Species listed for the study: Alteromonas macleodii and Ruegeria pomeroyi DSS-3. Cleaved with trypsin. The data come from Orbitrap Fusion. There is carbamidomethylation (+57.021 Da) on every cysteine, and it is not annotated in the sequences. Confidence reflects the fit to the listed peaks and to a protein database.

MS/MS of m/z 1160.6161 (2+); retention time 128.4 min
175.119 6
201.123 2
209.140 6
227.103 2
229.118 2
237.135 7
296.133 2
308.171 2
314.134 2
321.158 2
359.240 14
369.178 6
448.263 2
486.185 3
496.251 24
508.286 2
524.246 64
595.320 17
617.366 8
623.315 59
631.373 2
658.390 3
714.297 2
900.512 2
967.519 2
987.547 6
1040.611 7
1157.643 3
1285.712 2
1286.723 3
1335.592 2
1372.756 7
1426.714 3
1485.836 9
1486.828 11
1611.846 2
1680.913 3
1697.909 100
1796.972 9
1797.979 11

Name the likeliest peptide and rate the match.
DLSAHVPDLSGAAVSIEALDALR
Confidence in the match: 90%

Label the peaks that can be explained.
175.119 y1+
201.123 a2+
209.140 internal-HV-CO
229.118 b2+
237.135 internal-HV
296.133 internal-SAH
308.171 internal-AHV
359.240 y3+
369.178 b4-H2O+
496.251 a5+
524.246 b5+
595.320 a6+
623.315 b6+
658.390 y6+
900.512 y8+
967.519 y19++
987.547 y9+
1157.643 y11+
1285.712 y13+
1286.723 y13+ iso1
1372.756 y14+
1485.836 y15+
1486.828 y15+ iso1
1697.909 y17+
1796.972 y18+
1797.979 y18+ iso1

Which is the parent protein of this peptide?
Fumarylacetoacetate hydrolase family protein (SPO2435, Q5LQQ3, Ruegeria pomeroyi), residues 25 to 47.

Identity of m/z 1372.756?
At m/z 1372.756 the ion is y14+, which denotes the last 14 residues (SGAAVSIEALDALR), charge 1+.